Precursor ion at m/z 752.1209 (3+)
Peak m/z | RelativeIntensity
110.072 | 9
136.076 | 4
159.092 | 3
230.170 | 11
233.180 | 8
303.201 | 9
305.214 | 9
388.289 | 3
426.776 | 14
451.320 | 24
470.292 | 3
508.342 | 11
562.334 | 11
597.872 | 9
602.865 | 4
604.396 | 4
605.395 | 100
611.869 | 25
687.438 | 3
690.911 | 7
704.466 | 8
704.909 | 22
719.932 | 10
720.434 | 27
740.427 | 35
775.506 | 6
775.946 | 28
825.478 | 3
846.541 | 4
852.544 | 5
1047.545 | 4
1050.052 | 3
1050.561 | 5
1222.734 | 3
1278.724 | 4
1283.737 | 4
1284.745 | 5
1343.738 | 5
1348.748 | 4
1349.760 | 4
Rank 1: [TMTpro]-K[TMTpro]DSPSVWAAVPGK[TMTpro], 99%
Calculated mass: 2253.3303 Da
Error: +4.7 ppm
Matched intensity: 72%
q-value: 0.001
From protein: Profilin-1 (PFN1, P07737)
Protein positions: 26-38
Protein's organism: Homo sapiens
Neutral mass: 2253.341 Da
Peptide ends: one end was not made by the enzyme
Explained peaks: 605.40 (y(3)), 740.43 (b(8)(2+)), 775.95 (b(9)(2+)), 611.87 (b(6)(2+)), 451.32 (y(1)), 704.91 (b(7)(2+)), 426.78 (b(2)(2+)), 508.34 (y(2)), 562.33 (b(5)(2+)), 305.21 (cleaved tag), 303.20 (y(3)(2+)), 704.47 (y(4)), 775.51 (y(5)), 852.54 (b(2)), 602.87 (b(6)-H2O(2+)), 846.54 (y(6)), 470.29 (b(3)(2+)), 159.09 (Imm-W), 687.44 (y(4)-NH3), 1222.73 (b(6)), 825.48 (b(10)(2+))

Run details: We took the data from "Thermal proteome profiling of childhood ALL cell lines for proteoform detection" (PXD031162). The sample under study is from Homo sapiens. Sample details: material: cells; health: childhood B cell precursor acute lymphoblastic leukemia; extract: soluble protein after heat treatment; fraction: 55. Proteins were proteolysed with trypsin. Fragmentation: HCD; instrument: Q Exactive HF.